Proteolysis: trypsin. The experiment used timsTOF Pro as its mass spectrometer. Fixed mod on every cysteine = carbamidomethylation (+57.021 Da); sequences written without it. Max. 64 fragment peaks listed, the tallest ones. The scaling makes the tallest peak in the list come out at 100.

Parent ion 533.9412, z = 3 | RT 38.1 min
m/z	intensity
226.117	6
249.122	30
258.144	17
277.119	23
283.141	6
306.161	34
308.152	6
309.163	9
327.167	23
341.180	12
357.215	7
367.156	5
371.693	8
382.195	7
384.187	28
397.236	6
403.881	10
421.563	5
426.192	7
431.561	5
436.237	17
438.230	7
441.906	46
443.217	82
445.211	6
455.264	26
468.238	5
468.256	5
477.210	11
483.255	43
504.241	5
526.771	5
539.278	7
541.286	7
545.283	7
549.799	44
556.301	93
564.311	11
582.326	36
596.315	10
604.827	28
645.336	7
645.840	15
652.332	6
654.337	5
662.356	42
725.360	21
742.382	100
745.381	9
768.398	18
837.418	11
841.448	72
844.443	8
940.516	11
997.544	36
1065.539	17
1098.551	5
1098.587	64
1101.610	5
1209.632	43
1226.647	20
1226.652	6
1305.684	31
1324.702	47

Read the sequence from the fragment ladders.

The 3+ precursor at m/z 533.9412 corresponds to a neutral mass of 1598.802 Da.

y series read C-terminus first; origin at water plus a proton (19.018):
y2 306.161: +287.143 = a mass that would fit M + R, or T + W
y3 443.217: +137.056 = H
y4 556.301: +113.084 = L/I
y5 742.382: +186.081 = W
y6 841.448: +99.066 = V
y7 940.516: +99.068 = V
y8 997.544: +57.028 = G
y9 1098.587: +101.043 = T
y10 1226.647: +128.060 = Q
Delta mass, final y ion to intact peptide (MH+): 373.16 = residues left unassigned

These steps get as far as <gap 373.16>QTGVVWLH<gap 287.143>, leaving the gaps open. Any L could be I.

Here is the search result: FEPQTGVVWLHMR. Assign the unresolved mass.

373.16: FEP, 373.164 by calculation
287.143: MR, 287.142 by calculation
Its calculated mass is 1598.803 Da, and the precursor gives 1598.802.

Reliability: 99%
Interpreted peaks: 742.38: y5; 556.30: y4; 443.22: y3; 841.45: y6; 1098.59: y9; 441.91: y11 3+; 549.80: y9 2+; 483.26: internal-PQTGV; 1209.63: y10-NH3; 662.36: y11 2+; 582.33: internal-PQTGVV; 997.54: y8; 306.16: y2; 1305.68: y11-H2O; 249.12: a2; 604.83: y10-H2O 2+; 384.19: internal-PQTG; 277.12: b2; 327.17: internal-PQT; 725.36: y5-NH3; 1226.65: y10; 258.14: internal-TGV; 940.52: y7; 371.69: y5 2+; 357.22: internal-TGVV; 541.29: y9-NH3 2+; 426.19: y3-NH3; 539.28: y4-NH3; 226.12: internal-PQ